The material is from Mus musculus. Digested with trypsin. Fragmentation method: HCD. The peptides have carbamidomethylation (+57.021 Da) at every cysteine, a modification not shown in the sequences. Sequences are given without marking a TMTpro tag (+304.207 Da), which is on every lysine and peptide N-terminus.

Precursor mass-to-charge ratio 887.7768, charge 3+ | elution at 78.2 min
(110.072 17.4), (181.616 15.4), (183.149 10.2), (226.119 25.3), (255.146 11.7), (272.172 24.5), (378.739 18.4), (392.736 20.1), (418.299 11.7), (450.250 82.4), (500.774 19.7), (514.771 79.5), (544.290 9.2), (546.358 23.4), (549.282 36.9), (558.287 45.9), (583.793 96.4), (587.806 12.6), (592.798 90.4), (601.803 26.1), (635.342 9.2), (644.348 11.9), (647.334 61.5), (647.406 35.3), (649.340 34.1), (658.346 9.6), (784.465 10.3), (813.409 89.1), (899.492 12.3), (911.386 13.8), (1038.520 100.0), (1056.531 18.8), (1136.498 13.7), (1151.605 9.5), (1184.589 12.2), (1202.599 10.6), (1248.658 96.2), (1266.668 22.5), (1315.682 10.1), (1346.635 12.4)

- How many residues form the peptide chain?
  Its length is 20 residues.

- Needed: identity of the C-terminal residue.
  Arginine [R].

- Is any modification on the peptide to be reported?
  Yes, report phosphorylation on S15.

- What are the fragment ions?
  272.172 = y2 +PR, 647.334 = y5 +PFM, 911.386 = y7 +PS(+79.97), 1136.498 = y9 +PQ, 1346.635 = y11 +PL, 418.299 = b1 +L, 546.358 = b2 +Q, 647.406 = b3 +T, 784.465 = b4 +H, 392.736 = b4++, 899.492 = b5 +D, 450.250 = b5++, 514.771 = b6++ +E, 558.287 = b7++ +S, 1202.599 = b8 +S, 601.803 = b8++, 1315.682 = b9 +L, 658.346 = b9++, 1056.531 = b16++, 255.146 = y2-NH3, 813.409 = y7-H3PO4, 1038.520 = y9-H3PO4, 1151.605 = y10-H3PO4, 1248.658 = y11-H3PO4, 549.282 = b7-H2O++, 1184.589 = b8-H2O, 592.798 = b8-H2O++, 649.340 = b9-H2O++, 226.119 = int. PQ, 110.072 = imm(H)

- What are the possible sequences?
  LQTHDESSLPLPQPS(+79.97)PFMPR [0.99]

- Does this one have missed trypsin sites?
  No, none.

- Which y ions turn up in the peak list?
  y2, y5, y7, y9 and y11.